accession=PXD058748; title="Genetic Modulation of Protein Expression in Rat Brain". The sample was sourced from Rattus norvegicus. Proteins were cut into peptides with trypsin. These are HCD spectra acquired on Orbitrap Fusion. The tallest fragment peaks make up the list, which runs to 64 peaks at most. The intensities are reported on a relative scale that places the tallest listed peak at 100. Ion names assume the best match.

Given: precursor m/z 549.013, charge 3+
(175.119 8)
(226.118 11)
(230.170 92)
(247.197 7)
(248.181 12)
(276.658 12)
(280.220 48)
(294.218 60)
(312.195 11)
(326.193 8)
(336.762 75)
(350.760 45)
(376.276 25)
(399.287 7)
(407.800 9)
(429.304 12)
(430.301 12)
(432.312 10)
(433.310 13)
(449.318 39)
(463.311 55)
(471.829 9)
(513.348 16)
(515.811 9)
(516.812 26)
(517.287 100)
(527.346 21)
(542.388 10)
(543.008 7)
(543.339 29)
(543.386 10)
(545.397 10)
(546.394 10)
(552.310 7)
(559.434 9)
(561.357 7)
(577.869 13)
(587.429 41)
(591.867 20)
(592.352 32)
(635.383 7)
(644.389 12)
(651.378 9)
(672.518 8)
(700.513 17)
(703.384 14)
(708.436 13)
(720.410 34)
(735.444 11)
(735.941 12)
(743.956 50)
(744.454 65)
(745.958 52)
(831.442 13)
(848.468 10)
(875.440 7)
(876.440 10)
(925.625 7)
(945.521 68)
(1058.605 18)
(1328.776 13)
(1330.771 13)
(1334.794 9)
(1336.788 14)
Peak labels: 230.17 [whole tag]; 294.22 [b1 2+]; 350.76 [b2 2+]; 376.28 [y1]; 399.29 [b3 2+]; 463.31 [y2]; 527.35 [b5 2+]; 543.01 [parent-H2O 3+]; 543.34 [parent-NH3 3+]; 559.43 [a1]; 587.43 [b1]; 591.87 [b6 2+]; 592.35 [y3]; 635.38 [b7 2+]; 672.52 [a2]; 700.51 [b2]; 703.38 [y4-NH3]; 720.41 [y4]; 831.44 [y5-NH3]; 848.47 [y5]; 925.63 [b4]; 945.52 [y6]; 1058.61 [y7]
Match: [TMT6plex]-K[TMT6plex]LPQQESK[TMT6plex]
Reliability: 99%
Could also be: nothing close
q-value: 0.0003
Measured neutral mass: 1644.017 Da